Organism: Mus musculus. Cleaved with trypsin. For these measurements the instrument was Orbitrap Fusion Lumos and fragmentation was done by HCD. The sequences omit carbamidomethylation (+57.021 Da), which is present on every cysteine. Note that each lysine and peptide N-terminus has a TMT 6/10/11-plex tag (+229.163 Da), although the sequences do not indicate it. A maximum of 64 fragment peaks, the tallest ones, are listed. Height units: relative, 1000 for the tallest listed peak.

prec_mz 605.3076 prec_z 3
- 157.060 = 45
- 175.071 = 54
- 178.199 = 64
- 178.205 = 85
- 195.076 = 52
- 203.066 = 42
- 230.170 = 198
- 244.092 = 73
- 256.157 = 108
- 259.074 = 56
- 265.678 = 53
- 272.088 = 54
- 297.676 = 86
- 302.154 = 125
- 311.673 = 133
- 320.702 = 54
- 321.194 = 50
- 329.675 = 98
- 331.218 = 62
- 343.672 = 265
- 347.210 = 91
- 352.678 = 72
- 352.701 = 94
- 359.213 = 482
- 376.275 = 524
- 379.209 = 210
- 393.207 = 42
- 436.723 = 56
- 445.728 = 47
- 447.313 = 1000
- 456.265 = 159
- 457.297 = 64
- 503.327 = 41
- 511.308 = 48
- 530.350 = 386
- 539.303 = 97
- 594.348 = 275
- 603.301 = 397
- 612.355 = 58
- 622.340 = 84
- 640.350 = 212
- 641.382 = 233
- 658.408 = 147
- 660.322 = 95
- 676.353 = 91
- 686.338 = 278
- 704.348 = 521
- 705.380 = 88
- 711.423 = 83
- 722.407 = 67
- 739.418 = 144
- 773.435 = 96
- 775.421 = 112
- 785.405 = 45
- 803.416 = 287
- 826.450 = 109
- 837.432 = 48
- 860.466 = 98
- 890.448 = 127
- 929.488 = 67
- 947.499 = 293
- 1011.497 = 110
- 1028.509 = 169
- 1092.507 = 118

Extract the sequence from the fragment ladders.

The neutral mass calculated from the precursor m/z 605.3076 and charge 3+ is 1812.901 Da.

Starting from water plus a proton (19.018), the y series reads from the C-terminus:
y1 376.275: +357.257 = K(+229.16)
y2 447.313: +71.038 = A
y3 594.348: +147.035 = M(+15.99)
y4 722.407: +128.059 = Q
y5 837.432: +115.025 = D
y7 1011.497: +174.065 = a mass that would fit S + S
Remaining mass between the last y ion and MH+: 802.41 = residues not identified by this step

b series read N-terminus first; origin at a proton (1.007):
b1 359.213: +358.206 = E with the terminal +229.16
b2 456.265: +97.052 = P
b3 603.301: +147.036 = M(+15.99)
b4 704.348: +101.047 = T
b5 803.416: +99.068 = V
b6 890.448: +87.032 = S
b8 1092.507: +202.059 = possibly A + M, or D + S (order not shown)

Between the cleavages of b 890.448 and y 837.432, by the precursor mass: 87.04 = S

Record: peptide EPM(+15.99)TVSSDQM(+15.99)AK, matched; mass 1812.900 Da, calculated.

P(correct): 99%
Interpreted peaks:
  447.313 y2
  376.275 y1
  704.348 b4
  359.213 b1
  603.301 b3
  530.350 y3-CH4SO
  947.499 y7-CH4SO
  803.416 b5
  686.338 b4-H2O
  594.348 y3
  640.350 b4-CH4SO
  230.170 cleaved tag
  1028.509 b8-CH4SO
  456.265 b2
  658.408 y4-CH4SO
  739.418 b5-CH4SO
  890.448 b6
  1092.507 b8
  775.421 a5
  1011.497 y7
  826.450 b6-CH4SO
  860.466 y6-CH4SO
  539.303 b3-CH4SO
  773.435 y5-CH4SO
  676.353 a4
  705.380 y4-NH3
  297.676 y3(2+)
  244.092 int(DQ)
  722.407 y4
  331.218 a1
  175.071 int(SS)
  265.678 y3-CH4SO(2+)
  837.432 y5
  785.405 b5-H2O
  157.060 int(SS-H2O)
  203.066 int(SD)